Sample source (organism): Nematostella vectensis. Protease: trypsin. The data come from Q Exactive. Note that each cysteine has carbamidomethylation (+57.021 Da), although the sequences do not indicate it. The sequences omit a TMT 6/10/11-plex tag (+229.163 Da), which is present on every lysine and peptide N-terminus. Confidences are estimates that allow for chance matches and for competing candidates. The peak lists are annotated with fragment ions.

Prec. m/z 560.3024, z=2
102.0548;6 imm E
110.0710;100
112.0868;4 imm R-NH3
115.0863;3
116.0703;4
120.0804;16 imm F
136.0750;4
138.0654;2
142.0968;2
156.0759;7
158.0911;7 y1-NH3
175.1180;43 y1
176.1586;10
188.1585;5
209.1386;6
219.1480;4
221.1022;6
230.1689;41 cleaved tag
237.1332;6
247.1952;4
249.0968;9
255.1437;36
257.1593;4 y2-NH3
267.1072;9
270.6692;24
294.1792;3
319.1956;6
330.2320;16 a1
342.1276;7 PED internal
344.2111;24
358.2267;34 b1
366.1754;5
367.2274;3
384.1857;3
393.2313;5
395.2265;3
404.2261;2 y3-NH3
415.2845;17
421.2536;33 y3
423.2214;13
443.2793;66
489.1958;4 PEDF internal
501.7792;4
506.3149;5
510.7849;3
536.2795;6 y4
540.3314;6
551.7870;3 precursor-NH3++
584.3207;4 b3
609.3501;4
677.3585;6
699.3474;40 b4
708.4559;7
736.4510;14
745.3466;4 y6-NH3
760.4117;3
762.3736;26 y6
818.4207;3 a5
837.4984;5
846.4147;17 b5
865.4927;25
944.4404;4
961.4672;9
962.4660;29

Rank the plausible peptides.
QPEDFVR
Confidence in the match: high

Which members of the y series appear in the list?
y1, y3, y4 and y6.

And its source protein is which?
Uncharacterized protein (NEMVEDRAFT_v1g232537, A7S0N9), residues 122 to 128.

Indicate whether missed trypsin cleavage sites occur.
Count: 0.